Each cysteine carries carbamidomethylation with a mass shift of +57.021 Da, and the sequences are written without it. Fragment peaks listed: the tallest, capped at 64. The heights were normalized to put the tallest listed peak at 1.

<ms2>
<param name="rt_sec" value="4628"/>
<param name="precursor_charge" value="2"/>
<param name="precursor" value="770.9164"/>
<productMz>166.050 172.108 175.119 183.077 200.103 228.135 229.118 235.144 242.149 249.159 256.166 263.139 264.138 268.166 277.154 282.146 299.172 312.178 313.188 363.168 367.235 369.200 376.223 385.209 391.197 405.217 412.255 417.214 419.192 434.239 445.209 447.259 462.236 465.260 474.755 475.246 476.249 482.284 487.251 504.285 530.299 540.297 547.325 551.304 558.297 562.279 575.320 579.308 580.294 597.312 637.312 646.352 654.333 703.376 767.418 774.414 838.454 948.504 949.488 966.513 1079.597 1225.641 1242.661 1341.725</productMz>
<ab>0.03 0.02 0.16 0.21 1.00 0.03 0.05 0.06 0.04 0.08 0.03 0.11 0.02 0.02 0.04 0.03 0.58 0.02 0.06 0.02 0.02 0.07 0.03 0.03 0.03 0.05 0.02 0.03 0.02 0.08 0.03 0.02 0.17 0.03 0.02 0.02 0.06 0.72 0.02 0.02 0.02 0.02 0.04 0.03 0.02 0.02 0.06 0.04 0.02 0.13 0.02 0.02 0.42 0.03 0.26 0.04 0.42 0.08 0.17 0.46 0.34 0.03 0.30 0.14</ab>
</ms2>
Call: AQVYIQAIGN(+0.98)LGHR
Assignment confidence: 0.99
Alternative assignments: none found
Mods: deamidation on N10 | Chemical formula: C68H109N21O20 | Calculated mass: 1539.8158 Da | Precursor mass error: +1.6 ppm | Bonds covered: 12 of 13 | Neutral mass: 1539.818 Da | Order not shown by the fragments: A1-Q2
Peak annotations: a2 172.108 | y1 175.119 | b2-17 183.077 | b2 200.103 | QV internal 228.135 | N(+0.98)L internal 229.118 | VY-28 internal 235.144 | IQ internal 242.149 | YI-28 internal 249.159 | VY internal 263.139 | YI internal 277.154 | b3-17 282.146 | b3 299.172 | y2 312.178 | IQA internal 313.188 | y3 369.200 | VYI internal 376.223 | QVY internal 391.197 | YIQ internal 405.217 | a4 434.239 | b4-17 445.209 | b4 462.236 | y4-17 465.260 | y9-17(2+) 475.246 | YIQA internal 476.249 | y4 482.284 | QVYI internal 504.285 | y10(2+) 540.297 | a5 547.325 | b5-17 558.297 | b5 575.320 | y5 597.312 | y6-17 637.312 | y6 654.333 | b6 703.376 | y7 767.418 | b7 774.414 | y8 838.454 | y9-17 949.488 | y9 966.513 | y10 1079.597 | y11-17 1225.641 | y11 1242.661 | y12 1341.725

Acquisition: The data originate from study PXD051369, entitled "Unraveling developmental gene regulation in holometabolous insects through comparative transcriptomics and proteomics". Origin (species): Bombyx mori. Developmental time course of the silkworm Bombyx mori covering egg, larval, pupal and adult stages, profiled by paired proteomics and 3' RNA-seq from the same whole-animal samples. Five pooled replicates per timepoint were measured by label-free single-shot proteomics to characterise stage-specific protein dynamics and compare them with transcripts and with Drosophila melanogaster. Sample details: material: whole animal; time: egg, freshly laid (white); stage: egg. Proteins were cut into peptides with trypsin. Data were collected with HCD fragmentation on Orbitrap Exploris 480.